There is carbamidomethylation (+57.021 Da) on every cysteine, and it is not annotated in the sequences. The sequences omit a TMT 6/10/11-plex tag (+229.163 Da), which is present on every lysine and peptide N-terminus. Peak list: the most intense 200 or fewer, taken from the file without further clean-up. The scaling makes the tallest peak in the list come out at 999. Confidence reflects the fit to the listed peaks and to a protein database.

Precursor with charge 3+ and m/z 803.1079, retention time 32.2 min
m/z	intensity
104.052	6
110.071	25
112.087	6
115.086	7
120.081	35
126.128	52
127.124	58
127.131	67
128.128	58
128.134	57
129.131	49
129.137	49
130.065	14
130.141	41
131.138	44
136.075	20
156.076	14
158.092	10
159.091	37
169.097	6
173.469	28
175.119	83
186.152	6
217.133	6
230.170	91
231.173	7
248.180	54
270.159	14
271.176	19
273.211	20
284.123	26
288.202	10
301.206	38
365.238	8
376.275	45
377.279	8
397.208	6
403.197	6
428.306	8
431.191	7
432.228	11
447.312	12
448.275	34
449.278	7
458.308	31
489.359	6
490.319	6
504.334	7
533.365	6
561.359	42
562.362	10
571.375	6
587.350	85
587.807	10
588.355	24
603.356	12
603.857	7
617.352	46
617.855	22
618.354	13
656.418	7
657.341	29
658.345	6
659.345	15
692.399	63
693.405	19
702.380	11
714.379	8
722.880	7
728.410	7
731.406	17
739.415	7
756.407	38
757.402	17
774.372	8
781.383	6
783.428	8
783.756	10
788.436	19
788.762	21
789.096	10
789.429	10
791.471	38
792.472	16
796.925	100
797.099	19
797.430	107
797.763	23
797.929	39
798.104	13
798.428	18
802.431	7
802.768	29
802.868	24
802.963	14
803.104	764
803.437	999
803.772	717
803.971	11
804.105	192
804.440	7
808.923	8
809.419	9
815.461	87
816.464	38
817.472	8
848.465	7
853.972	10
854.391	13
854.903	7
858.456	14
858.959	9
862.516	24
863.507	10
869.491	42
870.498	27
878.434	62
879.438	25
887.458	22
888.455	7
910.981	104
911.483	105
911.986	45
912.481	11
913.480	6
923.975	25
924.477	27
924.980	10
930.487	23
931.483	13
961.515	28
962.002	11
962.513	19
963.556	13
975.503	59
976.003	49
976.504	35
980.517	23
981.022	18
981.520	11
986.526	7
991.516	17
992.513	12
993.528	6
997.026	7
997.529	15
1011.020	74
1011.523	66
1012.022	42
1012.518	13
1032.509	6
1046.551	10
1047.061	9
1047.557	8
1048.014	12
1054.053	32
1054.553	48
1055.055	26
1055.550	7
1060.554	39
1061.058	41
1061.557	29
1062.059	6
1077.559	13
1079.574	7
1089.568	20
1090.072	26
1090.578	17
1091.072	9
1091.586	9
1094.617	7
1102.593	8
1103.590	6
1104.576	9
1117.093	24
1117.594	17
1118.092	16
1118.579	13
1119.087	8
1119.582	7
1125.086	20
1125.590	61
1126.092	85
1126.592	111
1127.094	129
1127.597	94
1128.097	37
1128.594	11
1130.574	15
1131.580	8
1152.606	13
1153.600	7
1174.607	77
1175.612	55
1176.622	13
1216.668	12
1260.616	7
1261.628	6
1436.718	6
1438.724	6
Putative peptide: AFIMVATNRPFDLDEAVLR
Estimated confidence: 90%
Also possible: none
Molecular formula: C106[13C]4H176N27[15N]O30S | Explained intensity: 74% | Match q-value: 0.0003 | From protein: AAA+ ATPase domain-containing protein (CTHT_0001250, G0RZ07) | Location: 935-953 | Neutral mass: 2406.302 Da | Residues the ladder does not order: A6-T7, N8-R9
Assigned peaks: 803.437 prec^3+ isotope, 803.104 prec^3+, 803.772 prec^3+ 2nd isotope, 804.105 prec^3+ 3rd isotope, 797.430 prec-17^3+, 911.483 b14^2+ isotope, 910.981 b14^2+, 796.925 b12^2+, 230.170 whole tag, 815.461 y7, 587.350 y5, 175.119 y1, 1174.607 y10, 1011.020 b16^2+, 127.131 reporter ion, 1011.523 b16^2+ isotope, 692.399 b4, 975.503 b15^2+, 127.124 reporter ion, 128.128 reporter ion, 128.134 reporter ion, 1175.612 y10 isotope, 126.128 reporter ion, 129.137 reporter ion, 976.003 b15^2+ isotope, 129.131 reporter ion, 1054.553 y18^2+ isotope, 617.352 b9^2+, 911.986 b14^2+ 2nd isotope, 131.138 reporter ion, 1012.022 b16^2+ 2nd isotope, 561.359 b3, 130.141 reporter ion, 1061.058 b17^2+ isotope, 1060.554 b17^2+, 791.471 b5, 301.206 b1, 816.464 y7 isotope, 976.504 b15^2+ 2nd isotope, 120.081 immonium F, 448.275 b2, 1054.053 y18^2+, 458.308 y4, 1061.557 b17^2+ 2nd isotope, 657.341 y11-17^2+, 924.477 y16^2+ isotope, 1055.055 y18^2+ 2nd isotope, 923.975 y16^2+, 588.355 y5 isotope, 1117.093 b18^2+, 930.487 y8, 980.517 y17^2+, 797.763 prec-17^3+ isotope, 617.855 b9^2+ isotope, 273.211 a1, 693.405 b4 isotope, 271.176 y2-17, 797.099 prec-18^3+, 981.022 y17^2+ isotope, 1117.594 b18^2+ isotope, 792.472 b5 isotope, 1118.092 b18^2+ 2nd isotope, 858.456 y15^2+, 798.104 prec-17^3+ 2nd isotope, 1012.518 b16^2+ 3rd isotope, 931.483 y8 isotope, 1176.622 y10 2nd isotope, 618.354 b9^2+ 2nd isotope, 1077.559 y9, 963.556 b7, 1216.668 b9-17, 981.520 y17^2+ 2nd isotope, 702.380 y6, 912.481 b14^2+ 3rd isotope, 924.980 y16^2+ 2nd isotope, 288.202 y2, 158.092 y1-17, 562.362 b3 isotope, 587.807 y10^2+, 809.419 y14^2+ isotope, 858.959 y15^2+ isotope, 817.472 y7 2nd isotope, 808.923 y14^2+, 722.880 y12^2+, 739.415 b11^2+, 449.278 b2 isotope, 231.173 whole tag isotope, 1055.550 y18^2+ 3rd isotope, 533.365 a3, 104.052 immonium M, 403.197 MVAT internal, 112.087 immonium R-17, 1062.059 b17^2+ 3rd isotope

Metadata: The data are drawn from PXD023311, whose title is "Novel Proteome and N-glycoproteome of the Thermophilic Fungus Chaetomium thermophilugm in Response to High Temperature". The sample under study is from Thermochaetoides thermophila. Proteins were subjected to digestion with trypsin. Spectra were acquired by HCD fragmentation; the instrument was Q Exactive Plus.